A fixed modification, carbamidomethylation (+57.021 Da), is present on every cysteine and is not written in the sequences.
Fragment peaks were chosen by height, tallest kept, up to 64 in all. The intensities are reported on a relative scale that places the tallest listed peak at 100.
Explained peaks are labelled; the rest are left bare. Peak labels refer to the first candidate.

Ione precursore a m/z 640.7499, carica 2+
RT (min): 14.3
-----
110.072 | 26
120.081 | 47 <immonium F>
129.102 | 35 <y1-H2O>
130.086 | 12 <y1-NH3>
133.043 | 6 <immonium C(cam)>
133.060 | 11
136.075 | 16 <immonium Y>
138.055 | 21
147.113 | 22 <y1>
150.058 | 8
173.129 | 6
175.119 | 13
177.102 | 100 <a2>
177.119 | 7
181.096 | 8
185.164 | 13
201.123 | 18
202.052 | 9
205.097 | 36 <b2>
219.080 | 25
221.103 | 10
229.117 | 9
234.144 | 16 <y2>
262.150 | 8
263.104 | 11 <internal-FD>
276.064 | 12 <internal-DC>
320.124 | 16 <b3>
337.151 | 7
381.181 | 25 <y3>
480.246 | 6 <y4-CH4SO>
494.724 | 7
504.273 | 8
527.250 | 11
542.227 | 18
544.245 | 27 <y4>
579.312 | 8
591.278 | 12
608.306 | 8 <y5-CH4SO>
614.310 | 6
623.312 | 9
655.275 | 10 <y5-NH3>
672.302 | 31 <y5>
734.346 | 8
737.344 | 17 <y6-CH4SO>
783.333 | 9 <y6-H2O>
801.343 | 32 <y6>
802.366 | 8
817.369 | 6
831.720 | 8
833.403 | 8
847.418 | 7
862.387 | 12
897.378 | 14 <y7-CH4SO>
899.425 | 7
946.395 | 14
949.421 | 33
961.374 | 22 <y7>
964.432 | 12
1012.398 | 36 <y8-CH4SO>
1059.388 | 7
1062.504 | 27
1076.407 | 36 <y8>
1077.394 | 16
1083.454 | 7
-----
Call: GFDCEQYM(+15.99)SK [99%]
Modified residues: oxidation on M8; Molecular formula: C53H77N13O20S2; Monoisotopic mass: 1279.4849 Da; Error: +0.3 ppm; Matched intensity: 57%; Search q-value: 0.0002; From protein: 3-oxoacyl-[acyl-carrier-protein] synthase 2 (fabF, Q9KQH9); Position in protein: 56-65; Organism: Vibrio cholerae; Order taken from the database: G1-F2

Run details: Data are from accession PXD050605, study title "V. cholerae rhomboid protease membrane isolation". Source organism: Vibrio cholerae O1 biovar El Tor str. N16961. Digestion enzyme: trypsin. Instrument | Orbitrap Fusion Lumos.